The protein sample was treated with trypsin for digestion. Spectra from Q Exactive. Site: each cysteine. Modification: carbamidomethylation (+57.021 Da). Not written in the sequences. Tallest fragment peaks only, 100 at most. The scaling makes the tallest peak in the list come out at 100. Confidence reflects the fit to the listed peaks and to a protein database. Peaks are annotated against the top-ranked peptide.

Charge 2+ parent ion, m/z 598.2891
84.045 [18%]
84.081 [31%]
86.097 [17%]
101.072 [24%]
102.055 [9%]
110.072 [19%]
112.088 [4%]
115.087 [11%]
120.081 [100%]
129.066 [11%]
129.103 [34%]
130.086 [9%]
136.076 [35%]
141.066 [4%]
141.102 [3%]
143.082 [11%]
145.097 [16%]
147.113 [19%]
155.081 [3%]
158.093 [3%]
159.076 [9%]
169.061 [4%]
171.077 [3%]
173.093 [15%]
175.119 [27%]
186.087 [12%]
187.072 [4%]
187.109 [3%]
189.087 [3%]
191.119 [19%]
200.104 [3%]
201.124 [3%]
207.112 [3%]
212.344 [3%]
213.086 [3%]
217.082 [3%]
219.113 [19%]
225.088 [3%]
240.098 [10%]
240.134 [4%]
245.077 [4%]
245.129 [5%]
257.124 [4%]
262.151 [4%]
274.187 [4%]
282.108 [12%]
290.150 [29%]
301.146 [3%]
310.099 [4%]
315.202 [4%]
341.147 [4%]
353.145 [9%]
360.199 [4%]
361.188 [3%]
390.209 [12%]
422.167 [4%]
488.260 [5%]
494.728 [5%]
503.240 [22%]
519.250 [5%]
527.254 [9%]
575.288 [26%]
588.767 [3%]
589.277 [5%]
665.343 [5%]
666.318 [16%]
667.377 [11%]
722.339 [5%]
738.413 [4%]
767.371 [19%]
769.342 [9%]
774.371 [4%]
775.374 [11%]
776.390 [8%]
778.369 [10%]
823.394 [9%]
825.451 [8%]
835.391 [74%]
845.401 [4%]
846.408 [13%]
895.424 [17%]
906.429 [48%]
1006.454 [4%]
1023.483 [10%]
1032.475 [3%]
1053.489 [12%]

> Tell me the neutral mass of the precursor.
The m/z less the proton mass (1.00728), all multiplied by 2, is 1194.564 Da.

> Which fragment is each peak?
[(84.045, "immonium E-H2O"), (101.072, "immonium Q"), (102.055, "immonium E"), (112.088, "immonium R-NH3"), (120.081, "immonium F"), (145.097, "a2"), (155.081, "b2-H2O"), (158.093, "y1-NH3"), (173.093, "b2"), (175.119, "y1"), (262.151, "y2"), (301.146, "b3"), (390.209, "y3"), (503.240, "y8-H2O++"), (519.250, "y4"), (589.277, "precursor-H2O++"), (666.318, "y5"), (767.371, "y6"), (895.424, "y7"), (1006.454, "y8-NH3"), (1023.483, "y8")]

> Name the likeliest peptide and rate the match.
TAQQTFEQSR - 99%